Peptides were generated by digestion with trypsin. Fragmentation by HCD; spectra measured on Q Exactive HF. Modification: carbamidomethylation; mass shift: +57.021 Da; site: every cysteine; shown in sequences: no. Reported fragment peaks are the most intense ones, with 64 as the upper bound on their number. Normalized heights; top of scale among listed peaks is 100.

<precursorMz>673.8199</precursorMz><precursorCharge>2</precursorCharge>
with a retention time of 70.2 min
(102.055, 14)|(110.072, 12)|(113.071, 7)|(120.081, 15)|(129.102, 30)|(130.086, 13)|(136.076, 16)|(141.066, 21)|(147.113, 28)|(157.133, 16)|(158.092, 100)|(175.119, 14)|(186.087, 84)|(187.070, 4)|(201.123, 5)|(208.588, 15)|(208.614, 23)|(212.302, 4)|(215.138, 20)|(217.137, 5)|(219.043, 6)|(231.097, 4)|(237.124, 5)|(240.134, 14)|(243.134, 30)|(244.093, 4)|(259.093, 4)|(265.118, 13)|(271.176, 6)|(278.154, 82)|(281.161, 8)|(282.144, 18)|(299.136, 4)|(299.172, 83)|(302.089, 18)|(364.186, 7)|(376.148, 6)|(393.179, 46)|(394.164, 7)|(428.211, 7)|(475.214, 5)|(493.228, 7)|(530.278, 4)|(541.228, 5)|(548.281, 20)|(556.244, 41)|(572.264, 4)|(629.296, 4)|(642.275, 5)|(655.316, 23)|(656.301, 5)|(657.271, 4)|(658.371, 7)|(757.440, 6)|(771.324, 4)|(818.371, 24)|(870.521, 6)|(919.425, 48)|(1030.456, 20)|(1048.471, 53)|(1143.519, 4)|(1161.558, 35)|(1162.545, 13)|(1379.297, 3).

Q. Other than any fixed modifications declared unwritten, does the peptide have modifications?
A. Yes. What should be reported: deamidation on N9.

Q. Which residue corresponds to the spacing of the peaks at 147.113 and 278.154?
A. The spacing of 131.041 matches methionine (M), whose residue mass is 131.040.

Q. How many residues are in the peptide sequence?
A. It has 11 residues.

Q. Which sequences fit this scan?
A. NALETYVYN[+0.9840]MK [near certain, 99%]

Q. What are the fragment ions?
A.
147.113 → y1
278.154 → y2
393.179 → y3
556.244 → y4
655.316 → y5
818.371 → y6
919.425 → y7
1048.471 → y8
1161.558 → y9
186.087 → b2
299.172 → b3
428.211 → b4
129.102 → y1-H2O
130.086 → y1-NH3
376.148 → y3-NH3
1030.456 → y8-H2O
572.264 → y9-H2O^2
281.161 → b3-H2O
282.144 → b3-NH3
158.092 → a2
271.176 → a3
215.138 → int. LE-CO
231.097 → int. ET
237.124 → int. TY-CO
243.134 → int. LE
265.118 → int. TY
364.186 → int. TYV
394.164 → int. ETY
493.228 → int. ETYV
541.228 → int. YVYN[+0.9840]
102.055 → immonium E
136.076 → immonium Y

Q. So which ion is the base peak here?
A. Identity of m/z 158.092: a2 - the first 2 residues (NA), charge 1+, minus CO.